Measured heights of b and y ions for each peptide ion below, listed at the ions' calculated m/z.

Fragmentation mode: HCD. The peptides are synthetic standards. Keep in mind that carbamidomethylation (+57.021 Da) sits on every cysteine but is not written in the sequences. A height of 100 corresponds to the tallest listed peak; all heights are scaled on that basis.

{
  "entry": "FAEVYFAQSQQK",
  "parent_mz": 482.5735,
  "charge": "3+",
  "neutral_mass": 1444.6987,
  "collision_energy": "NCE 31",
  "Mz": [147.113, 219.113, 275.171, 348.155, 447.224, 490.262, 610.287, 618.321, 689.358, 757.356, 836.426, 956.451, 999.489],
  "relInt": [58, 70, 17, 100, 21, 23, 26, 36, 50, 14, 19, 12, 2],
  "label": ["y1", "b2", "y2", "b3", "b4", "y4", "b5", "y5", "y6", "b6", "y7", "b8", "y8"]
}

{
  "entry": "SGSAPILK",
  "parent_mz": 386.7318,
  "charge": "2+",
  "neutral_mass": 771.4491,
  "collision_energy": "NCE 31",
  "Mz": [145.061, 147.113, 232.093, 235.670, 260.197, 271.189, 303.130, 314.705, 400.183, 470.334, 513.267, 541.371, 626.351, 628.403, 685.424],
  "relInt": [85, 50, 21, 29, 41, 5, 3, 2, 2, 100, 2, 31, 3, 80, 50],
  "label": ["b2", "y1", "b3", "y4(2+)", "y2", "y5(2+)", "b4", "y6(2+)", "b5", "y4", "b6", "y5", "b7", "y6", "y7"]
}

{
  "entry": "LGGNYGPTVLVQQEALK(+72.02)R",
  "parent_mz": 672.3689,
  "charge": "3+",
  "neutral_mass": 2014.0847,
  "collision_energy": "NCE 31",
  "Mz": [171.113, 175.119, 228.134, 342.177, 375.235, 472.762, 488.319, 505.241, 559.356, 562.262, 659.315, 688.399, 760.362, 816.457, 859.431, 944.516, 972.515, 1043.584, 1071.583, 1156.668, 1199.642, 1327.700, 1356.785, 1453.837],
  "relInt": [50, 72, 25, 14, 42, 11, 48, 20, 82, 8, 8, 88, 10, 100, 23, 82, 17, 36, 9, 22, 4, 1, 2, 3],
  "label": ["b2", "y1", "b3", "b4", "y2", "y7(2+)", "y3", "b5", "y4", "b6", "b7", "y5", "b8", "y6", "b9", "y7", "b10", "y8", "b11", "y9", "b12", "b13", "y11", "y12"]
}

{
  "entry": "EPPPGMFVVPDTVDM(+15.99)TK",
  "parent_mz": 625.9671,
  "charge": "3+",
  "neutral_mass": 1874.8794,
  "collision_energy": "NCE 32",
  "Mz": [147.113, 227.103, 248.160, 324.155, 355.673, 395.196, 421.208, 461.713, 510.223, 511.247, 609.291, 634.316, 710.339, 756.339, 825.366, 825.399, 855.407, 922.419, 954.475],
  "relInt": [58, 24, 7, 2, 9, 16, 15, 100, 20, 13, 44, 3, 61, 32, 24, 13, 22, 67, 24],
  "label": ["y1", "b2", "y2", "b3", "y6(2+)", "y3", "b4", "y8(2+)", "y4", "y9(2+)", "y5", "y11(2+)", "y6", "b7", "y7", "y15(2+)", "b8", "y8", "b9"]
}

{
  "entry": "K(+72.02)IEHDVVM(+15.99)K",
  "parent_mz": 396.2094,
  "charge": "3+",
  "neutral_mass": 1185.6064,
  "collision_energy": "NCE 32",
  "Mz": [147.113, 246.646, 290.658, 294.148, 314.207, 372.689, 393.217, 397.706, 437.210, 492.285, 493.752, 580.309, 607.312, 695.336, 744.371, 794.404, 893.473],
  "relInt": [100, 2, 16, 17, 20, 20, 20, 11, 14, 12, 46, 1, 30, 18, 7, 23, 2],
  "label": ["y1", "y4(2+)", "b4(2+)", "y2", "b2", "y6(2+)", "y3", "b6(2+)", "y7(2+)", "y4", "y8(2+)", "b4", "y5", "b5", "y6", "b6", "b7"]
}

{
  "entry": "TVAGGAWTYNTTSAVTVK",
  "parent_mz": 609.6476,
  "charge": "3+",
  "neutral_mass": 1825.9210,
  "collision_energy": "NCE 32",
  "Mz": [147.113, 201.123, 246.181, 272.160, 329.182, 347.229, 446.297, 457.241, 517.334, 604.366, 643.320, 705.414, 744.367, 806.462, 920.505, 1021.474, 1083.568, 1122.521, 1184.616],
  "relInt": [35, 100, 11, 7, 15, 15, 2, 1, 5, 8, 4, 23, 3, 18, 9, 6, 3, 1, 1],
  "label": ["y1", "b2", "y2", "b3", "b4", "y3", "y4", "b6", "y5", "y6", "b7", "y7", "b8", "y8", "y9", "b10", "y10", "b11", "y11"]
}

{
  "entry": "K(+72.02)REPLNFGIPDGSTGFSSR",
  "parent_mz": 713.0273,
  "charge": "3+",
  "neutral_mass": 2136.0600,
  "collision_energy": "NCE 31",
  "Mz": [175.119, 292.164, 405.727, 457.204, 479.261, 486.267, 496.251, 505.731, 507.772, 553.273, 562.273, 654.321, 696.404, 741.353, 792.904, 798.374, 810.447, 913.401, 1010.454, 1014.537, 1123.538, 1127.621],
  "relInt": [100, 15, 7, 3, 28, 5, 5, 37, 27, 4, 7, 14, 10, 1, 5, 46, 17, 21, 94, 57, 11, 24],
  "label": ["y1", "b4(2+)", "b6(2+)", "y9(2+)", "b7(2+)", "b3", "y4", "y10(2+)", "b8(2+)", "y5", "y11(2+)", "y6", "b5", "y7", "b14(2+)", "y8", "b6", "y9", "y10", "b8", "y11", "b9"]
}

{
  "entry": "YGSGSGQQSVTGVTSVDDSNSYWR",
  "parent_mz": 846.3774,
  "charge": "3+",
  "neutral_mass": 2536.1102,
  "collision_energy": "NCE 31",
  "Mz": [175.119, 221.092, 308.124, 361.198, 365.146, 452.178, 524.262, 571.249, 611.294, 614.765, 637.258, 665.289, 725.337, 743.334, 765.316, 812.369, 852.348, 927.396, 951.417, 1042.422, 1052.464, 1109.486, 1141.491, 1208.554, 1228.523, 1329.571, 1396.634, 1428.639, 1485.661, 1495.702, 1586.708, 1725.756],
  "relInt": [39, 7, 3, 27, 4, 4, 10, 11, 22, 1, 3, 4, 13, 4, 5, 36, 14, 29, 5, 100, 11, 28, 21, 7, 33, 27, 1, 1, 1, 1, 1, 1],
  "label": ["y1", "b2", "b3", "y2", "b4", "b5", "y3", "y9(2+)", "y4", "y10(2+)", "b7", "y11(2+)", "y5", "y13(2+)", "b8", "y6", "b9", "y7", "b10", "y8", "b11", "b12", "y9", "b13", "y10", "y11", "b15", "y12", "y13", "b16", "y14", "b18"]
}